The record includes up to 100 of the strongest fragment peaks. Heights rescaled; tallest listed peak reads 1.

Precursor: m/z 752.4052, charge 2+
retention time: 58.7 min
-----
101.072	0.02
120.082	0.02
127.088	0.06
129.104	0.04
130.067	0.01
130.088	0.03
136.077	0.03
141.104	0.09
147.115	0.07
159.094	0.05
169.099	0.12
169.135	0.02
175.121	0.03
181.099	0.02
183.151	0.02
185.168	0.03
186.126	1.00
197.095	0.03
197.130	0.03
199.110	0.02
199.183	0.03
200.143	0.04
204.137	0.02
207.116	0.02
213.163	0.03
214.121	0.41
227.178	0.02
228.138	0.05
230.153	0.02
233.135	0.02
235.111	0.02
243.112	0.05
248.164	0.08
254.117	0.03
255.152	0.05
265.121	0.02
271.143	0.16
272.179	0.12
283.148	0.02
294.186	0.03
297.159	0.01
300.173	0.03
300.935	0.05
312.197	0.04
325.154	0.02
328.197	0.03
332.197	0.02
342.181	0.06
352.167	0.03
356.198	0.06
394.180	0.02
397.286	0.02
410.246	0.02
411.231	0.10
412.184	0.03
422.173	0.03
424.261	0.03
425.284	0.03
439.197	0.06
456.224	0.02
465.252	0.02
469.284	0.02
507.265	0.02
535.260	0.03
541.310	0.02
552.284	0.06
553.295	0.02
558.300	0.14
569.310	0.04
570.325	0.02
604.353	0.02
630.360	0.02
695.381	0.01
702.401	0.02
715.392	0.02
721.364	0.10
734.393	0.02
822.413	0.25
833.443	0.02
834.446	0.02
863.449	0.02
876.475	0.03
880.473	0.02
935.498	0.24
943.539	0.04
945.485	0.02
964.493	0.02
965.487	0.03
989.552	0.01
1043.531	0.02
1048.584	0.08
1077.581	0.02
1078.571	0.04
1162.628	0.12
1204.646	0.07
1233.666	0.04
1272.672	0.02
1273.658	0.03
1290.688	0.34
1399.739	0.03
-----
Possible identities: {"NVGANLITYFYTK": 0.99}
Mods: none | Theoretical neutral mass: 1502.7769 Da | Share of listed intensity explained: 68% | Bonds covered: 12 of 12 | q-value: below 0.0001 | Neutral mass: 1502.796 Da | Order taken from the database: none
Peak annotations:
- 147.115: y(1)
- 248.164: y(2)
- 411.231: y(3)
- 558.300: y(4)
- 721.364: y(5)
- 822.413: y(6)
- 935.498: y(7)
- 1048.584: y(8)
- 1162.628: y(9)
- 1233.666: y(10)
- 1290.688: y(11)
- 695.381: y(12)^2
- 214.121: b(2)
- 271.143: b(3)
- 342.181: b(4)
- 456.224: b(5)
- 569.310: b(6)
- 129.104: y(1)-H2O
- 130.088: y(1)-NH3
- 230.153: y(2)-H2O
- 1272.672: y(11)-H2O
- 1273.658: y(11)-NH3
- 197.095: b(2)-NH3
- 254.117: b(3)-NH3
- 325.154: b(4)-NH3
- 439.197: b(5)-NH3
- 552.284: b(6)-NH3
- 186.126: a(2)
- 199.183: internal-LI-CO
- 200.143: internal-NL-CO
- 227.178: internal-LI
- 228.138: internal-NL
- 243.112: internal-GAN
- 265.121: internal-TY
- 356.198: internal-GANL
- 120.082: imm F
- 136.077: imm Y

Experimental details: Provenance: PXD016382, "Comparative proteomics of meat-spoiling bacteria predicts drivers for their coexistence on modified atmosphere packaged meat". Cells lysed in 8 M urea by bead beating, reduced (DTT), alkylated (chloroacetamide), trypsin digested, desalted; nanoLC C18 50 min gradient on Q Exactive HF-X, DDA, HCD, positive mode, label-free quantification. Recorded for this sample: material: bacterial cells; medium: meat simulation medium; time: exponential growth phase. Digestion was done with trypsin. Spectra were recorded on Q Exactive HF-X using HCD fragmentation.